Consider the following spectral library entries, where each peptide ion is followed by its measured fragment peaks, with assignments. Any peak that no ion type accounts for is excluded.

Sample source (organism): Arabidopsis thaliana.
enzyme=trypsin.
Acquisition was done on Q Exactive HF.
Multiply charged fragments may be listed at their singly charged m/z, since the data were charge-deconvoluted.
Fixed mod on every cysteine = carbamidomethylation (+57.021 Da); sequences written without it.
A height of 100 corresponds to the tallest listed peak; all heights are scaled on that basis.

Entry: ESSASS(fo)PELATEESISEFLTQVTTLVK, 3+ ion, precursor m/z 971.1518
201.123	4	internal-SI
215.139	4	internal-LT
217.082	14	b2
227.103	4	internal-PE
230.113	5	internal-TQ
231.097	6	internal-TE
233.165	5	internal-FL-CO
246.182	18	y2
259.093	4	internal-EE
261.160	5	internal-FL
286.104	13	b3-H2O
304.114	4	b3
329.182	4	internal-TQV
340.186	8	internal-PEL
357.140	21	b4-H2O
359.265	16	y3
360.138	6	internal-TEE
364.150	9	internal-SEF
375.150	6	b4
429.164	8	internal-SS(fo)PE
444.173	12	b5-H2O
460.314	43	y4
462.182	7	b5
477.232	5	internal-ISEF
559.197	4	b6-H2O
561.362	35	y5
577.210	5	b6
660.431	32	y6
771.466	4	y7-NH3
785.299	4	b8-H2O
788.492	39	y7
803.299	7	b8
889.538	100	y8
898.385	12	b9-H2O
916.384	16	b9
969.424	16	b10-H2O
987.423	21	b10
1002.620	55	y9
1070.464	13	b11-H2O
1088.475	12	b11
1149.692	56	y10
1199.505	16	b12-H2O
1217.520	7	b12
1278.729	30	y11
1346.573	6	b13
1365.765	85	y12
1415.581	27	b14-H2O
1433.595	5	b14
1478.859	6	y13
1528.660	18	b15-H2O
1565.882	12	y14
1694.908	4	y15
1744.734	6	b17-H2O
Estimated confidence: 0.90